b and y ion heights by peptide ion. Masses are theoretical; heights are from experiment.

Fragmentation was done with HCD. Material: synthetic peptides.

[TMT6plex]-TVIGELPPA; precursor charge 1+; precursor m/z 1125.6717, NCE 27
284.160 / 7 [y3]
331.218 / 1 [b1]
430.286 / 4 [b2]
543.370 / 8 [b3]
600.392 / 3 [b4]
729.434 / 34 [b5]
842.518 / 100 [b6]
939.571 / 6 [b7]

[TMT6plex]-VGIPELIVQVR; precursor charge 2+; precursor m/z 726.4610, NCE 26
175.119 / 16 [y1]
329.239 / 28 [b1]
386.260 / 11 [b2]
499.344 / 94 [b3]
501.314 / 3 [y4]
838.524 / 9 [b6]
951.608 / 11 [b7]
953.578 / 100 [y8]
1050.676 / 9 [b8]
1066.662 / 5 [y9]
1123.683 / 35 [y10]
1178.735 / 4 [b9]

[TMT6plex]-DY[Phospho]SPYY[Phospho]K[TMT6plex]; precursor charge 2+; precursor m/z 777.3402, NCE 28
345.197 / 75 [b1]
376.276 / 67 [y1]
588.227 / 76 [b2]
619.305 / 38 [y2]
675.259 / 91 [b3]
782.369 / 7 [y3]
879.422 / 100 [y4]
935.375 / 23 [b5]
966.453 / 62 [y5]
1178.405 / 21 [b6]
1209.483 / 40 [y6]

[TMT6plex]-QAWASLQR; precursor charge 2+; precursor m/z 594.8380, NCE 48
175.119 / 100 [y1]
303.178 / 12 [y2]
358.229 / 89 [b1]
416.262 / 7 [y3]
429.266 / 87 [b2]
503.294 / 6 [y4]
574.331 / 8 [y5]
615.345 / 37 [b3]
686.382 / 27 [b4]
760.410 / 4 [y6]
773.414 / 13 [b5]
831.447 / 7 [y7]

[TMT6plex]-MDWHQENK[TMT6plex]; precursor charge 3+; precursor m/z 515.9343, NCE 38
245.663 / 2 [y2^2+]
361.211 / 7 [b1]
376.276 / 30 [y1]
400.192 / 14 [b4^2+]
442.743 / 15 [y5^2+]
464.221 / 16 [b5^2+]
476.238 / 100 [b2]
490.319 / 36 [y2]
528.742 / 6 [b6^2+]
535.783 / 7 [y6^2+]
619.361 / 44 [y3]
662.317 / 27 [b3]
747.420 / 29 [y4]
799.376 / 14 [b4]
884.479 / 2 [y5]

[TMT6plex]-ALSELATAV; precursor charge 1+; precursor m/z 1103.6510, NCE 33
301.207 / 29 [b1]
414.291 / 33 [b2]
501.323 / 22 [b3]
630.366 / 100 [b4]
743.450 / 82 [b5]
814.487 / 73 [b6]
915.535 / 40 [b7]
986.572 / 20 [b8]

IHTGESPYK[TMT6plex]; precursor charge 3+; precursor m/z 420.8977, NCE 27
251.150 / 21 [b2]
269.635 / 1 [b5^2+]
270.173 / 1 [y2^2+]
313.151 / 5 [b6^2+]
318.700 / 70 [y3^2+]
352.198 / 6 [b3]
361.677 / 8 [b7^2+]
376.276 / 100 [y1]
409.219 / 2 [b4]
538.262 / 12 [b5]
539.339 / 73 [y2]
625.294 / 39 [b6]
636.392 / 18 [y3]
722.347 / 1 [b7]

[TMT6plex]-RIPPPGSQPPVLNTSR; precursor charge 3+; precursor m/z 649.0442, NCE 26
175.119 / 7 [y1]
262.151 / 2 [y2]
298.708 / 2 [b3^2+]
347.234 / 8 [b4^2+]
363.199 / 1 [y3]
386.271 / 5 [b1]
393.727 / 5 [y7^2+]
395.760 / 6 [b5^2+]
424.271 / 3 [b6^2+]
442.253 / 80 [y8^2+]
467.787 / 10 [b7^2+]
477.242 / 3 [y4]
499.355 / 7 [b2]
531.817 / 100 [b8^2+]
580.343 / 12 [b9^2+]
590.326 / 5 [y5]
675.362 / 4 [y13^2+]
678.404 / 6 [b11^2+]
723.889 / 10 [y14^2+]
734.945 / 3 [b12^2+]
786.447 / 31 [y7]
791.967 / 2 [b13^2+]
842.491 / 2 [b14^2+]
847.535 / 2 [b6]
883.500 / 62 [y8]
886.007 / 3 [b15^2+]
934.567 / 6 [b7]
1011.558 / 3 [y9]
1062.626 / 28 [b8]
1155.612 / 3 [y11]
1252.664 / 2 [y12]

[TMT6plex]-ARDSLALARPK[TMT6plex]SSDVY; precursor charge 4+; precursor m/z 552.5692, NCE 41
182.081 / 62 [y1]
229.158 / 31 [b2^2+]
281.150 / 6 [y2]
286.671 / 100 [b3^2+]
301.207 / 16 [b1]
330.187 / 25 [b4^2+]
386.729 / 12 [b5^2+]
395.242 / 16 [b9^3+]
422.248 / 53 [b6^2+]
478.790 / 62 [b7^2+]
514.309 / 31 [b8^2+]
572.335 / 9 [b3]
592.359 / 16 [b9^2+]
604.700 / 6 [b13^3+]
626.348 / 19 [y9^2+]
640.885 / 6 [b10^2+]
643.042 / 41 [b14^3+]
682.890 / 31 [y10^2+]
718.409 / 56 [y11^2+]
772.451 / 9 [b5]
774.951 / 12 [y12^2+]
818.467 / 19 [y13^2+]
843.489 / 16 [b6]
875.980 / 9 [y14^2+]
1024.551 / 12 [y7]

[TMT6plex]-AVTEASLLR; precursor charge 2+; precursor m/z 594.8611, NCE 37
175.119 / 100 [y1]
288.203 / 8 [y2]
301.207 / 45 [b1]
395.227 / 2 [y7^2+]
400.276 / 28 [b2]
401.287 / 7 [y3]
488.319 / 6 [y4]
501.323 / 15 [b3]
559.356 / 41 [y5]
630.366 / 45 [b4]
688.399 / 9 [y6]
701.403 / 37 [b5]
788.435 / 85 [b6]
789.446 / 52 [y7]
888.515 / 34 [y8]
901.519 / 35 [b7]
1014.603 / 21 [b8]

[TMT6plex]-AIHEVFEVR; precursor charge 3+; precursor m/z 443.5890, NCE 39
175.119 / 20 [y1]
274.187 / 41 [y2]
276.179 / 39 [b3^2+]
301.207 / 50 [b1]
325.187 / 1 [y5^2+]
340.700 / 26 [b4^2+]
390.234 / 4 [b5^2+]
403.230 / 8 [y3]
414.291 / 100 [b2]
458.238 / 1 [y7^2+]
550.298 / 29 [y4]
649.367 / 22 [y5]
680.393 / 6 [b4]
778.409 / 14 [y6]